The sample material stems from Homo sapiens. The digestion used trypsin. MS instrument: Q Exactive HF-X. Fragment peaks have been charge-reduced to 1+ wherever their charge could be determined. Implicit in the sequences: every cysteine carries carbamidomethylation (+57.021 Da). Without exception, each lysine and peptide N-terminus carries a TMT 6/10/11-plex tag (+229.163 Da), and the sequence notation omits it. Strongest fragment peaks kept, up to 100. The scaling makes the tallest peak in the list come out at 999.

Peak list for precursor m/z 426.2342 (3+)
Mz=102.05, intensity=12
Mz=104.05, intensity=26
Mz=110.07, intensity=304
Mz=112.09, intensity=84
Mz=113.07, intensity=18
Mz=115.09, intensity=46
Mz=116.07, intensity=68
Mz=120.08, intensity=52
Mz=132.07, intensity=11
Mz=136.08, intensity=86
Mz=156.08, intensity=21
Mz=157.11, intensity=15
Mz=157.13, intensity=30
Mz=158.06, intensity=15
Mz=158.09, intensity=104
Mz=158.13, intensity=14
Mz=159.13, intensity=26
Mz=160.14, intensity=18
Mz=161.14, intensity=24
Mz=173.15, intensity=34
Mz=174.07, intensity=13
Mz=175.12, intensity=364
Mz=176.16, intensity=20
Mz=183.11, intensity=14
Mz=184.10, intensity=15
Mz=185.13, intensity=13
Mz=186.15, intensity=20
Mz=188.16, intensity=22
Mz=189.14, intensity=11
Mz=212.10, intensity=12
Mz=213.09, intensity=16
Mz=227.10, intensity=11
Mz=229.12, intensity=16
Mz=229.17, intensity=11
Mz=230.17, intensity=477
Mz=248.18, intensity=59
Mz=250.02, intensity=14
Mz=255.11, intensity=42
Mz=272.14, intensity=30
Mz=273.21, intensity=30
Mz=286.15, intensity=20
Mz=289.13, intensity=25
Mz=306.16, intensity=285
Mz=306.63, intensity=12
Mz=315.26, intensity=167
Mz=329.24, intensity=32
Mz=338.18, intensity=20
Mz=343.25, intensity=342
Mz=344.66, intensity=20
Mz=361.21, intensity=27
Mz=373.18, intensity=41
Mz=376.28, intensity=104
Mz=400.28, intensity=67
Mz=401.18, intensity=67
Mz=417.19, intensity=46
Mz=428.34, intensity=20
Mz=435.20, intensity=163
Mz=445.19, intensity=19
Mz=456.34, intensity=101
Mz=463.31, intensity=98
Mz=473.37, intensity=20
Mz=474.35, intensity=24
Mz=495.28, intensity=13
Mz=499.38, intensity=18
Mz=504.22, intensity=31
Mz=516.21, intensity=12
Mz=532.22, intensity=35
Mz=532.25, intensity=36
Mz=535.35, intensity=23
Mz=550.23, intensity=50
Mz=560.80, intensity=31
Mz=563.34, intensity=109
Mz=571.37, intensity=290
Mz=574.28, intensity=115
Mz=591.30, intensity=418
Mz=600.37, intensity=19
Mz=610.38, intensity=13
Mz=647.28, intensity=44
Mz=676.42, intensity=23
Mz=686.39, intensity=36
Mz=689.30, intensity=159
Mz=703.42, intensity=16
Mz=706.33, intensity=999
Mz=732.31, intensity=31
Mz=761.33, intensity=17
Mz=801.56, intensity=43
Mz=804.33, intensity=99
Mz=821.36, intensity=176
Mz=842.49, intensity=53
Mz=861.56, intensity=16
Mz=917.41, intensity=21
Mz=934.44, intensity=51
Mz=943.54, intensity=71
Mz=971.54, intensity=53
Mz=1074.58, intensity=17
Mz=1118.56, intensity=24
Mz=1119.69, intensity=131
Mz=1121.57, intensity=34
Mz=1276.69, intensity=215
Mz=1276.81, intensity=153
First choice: IIN[+0.9840]DREMR
Confidence in the match: 99%
Monoisotopic mass: 1275.6808 Da
Share of listed intensity explained: 68%
Neutral mass: 1275.681 Da
Peak labels: 102.05 -> E immonium | 104.05 -> M immonium | 112.09 -> R-NH3 immonium | 157.11 -> y1-H2O | 158.09 -> y1-NH3 | 175.12 -> y1 | 229.12 -> internal-IN[+0.9840] | 230.17 -> cleaved tag | 272.14 -> internal-DR | 286.15 -> internal-RE | 289.13 -> y2-NH3 | 306.16 -> y2 | 315.26 -> a1 | 343.25 -> b1 | 344.66 -> y5-H2O 2+ | 401.18 -> internal-DRE | 417.19 -> y3-H2O | 428.34 -> a2 | 435.20 -> y3 | 456.34 -> b2 | 516.21 -> internal-N[+0.9840]DRE | 532.22 -> internal-DREM | 571.37 -> b3 | 574.28 -> y4-NH3 | 591.30 -> y4 | 686.39 -> b4 | 689.30 -> y5-NH3 | 706.33 -> y5 | 804.33 -> y6-NH3 | 821.36 -> y6 | 842.49 -> b5 | 917.41 -> y7-NH3 | 934.44 -> y7 | 943.54 -> a6 | 971.54 -> b6 | 1276.69 -> precursor